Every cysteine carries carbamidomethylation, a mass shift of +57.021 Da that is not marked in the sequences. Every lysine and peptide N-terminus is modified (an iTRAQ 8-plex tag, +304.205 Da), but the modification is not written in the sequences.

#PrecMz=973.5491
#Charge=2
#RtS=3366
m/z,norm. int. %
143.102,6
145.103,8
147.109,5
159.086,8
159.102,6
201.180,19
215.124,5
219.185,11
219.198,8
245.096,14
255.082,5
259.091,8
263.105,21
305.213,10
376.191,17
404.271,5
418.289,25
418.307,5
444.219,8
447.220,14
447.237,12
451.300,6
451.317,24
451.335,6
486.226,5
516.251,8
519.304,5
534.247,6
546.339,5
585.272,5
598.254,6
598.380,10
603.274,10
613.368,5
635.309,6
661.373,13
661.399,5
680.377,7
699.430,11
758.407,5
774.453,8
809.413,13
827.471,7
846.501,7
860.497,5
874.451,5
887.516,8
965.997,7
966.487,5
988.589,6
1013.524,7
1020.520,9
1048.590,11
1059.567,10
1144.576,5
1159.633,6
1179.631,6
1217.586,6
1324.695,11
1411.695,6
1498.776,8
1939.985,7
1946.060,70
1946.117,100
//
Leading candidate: LQDLLTSLCFK (confidence 90%)
Modifications: only the fixed ones; Formula: C74[13C]14H148N20[15N]2O24S; Error: -17.0 ppm; Share of listed intensity explained: 15%; Bonds covered: 9 of 10; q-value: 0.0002; From protein: Methyltransferase (Ahy_Scaffold1g107339, A0A444WVK0); Location: 321-331; Taxon: Arachis hypogaea; Order taken from the database: S7-L8
Fragment ions: 418.289 b1, 451.317 y1, 546.339 b2, 598.380 y2, 661.373 b3, 758.407 y3, 774.453 b4, 988.589 b6, 1059.567 y6

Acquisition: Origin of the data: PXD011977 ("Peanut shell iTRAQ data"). Sample origin: Arachis hypogaea. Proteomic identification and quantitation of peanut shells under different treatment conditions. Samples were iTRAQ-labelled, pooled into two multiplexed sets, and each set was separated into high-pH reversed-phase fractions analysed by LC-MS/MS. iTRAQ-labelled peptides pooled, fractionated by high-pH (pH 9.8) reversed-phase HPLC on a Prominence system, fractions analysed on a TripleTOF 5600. Experimental condition: run type: fraction series; material: shell; extract: high-pH reversed-phase peptide fraction; itraq channels: mixed treatment conditions. The digesting enzyme was trypsin. What were the spectra measured on? TripleTOF 5600.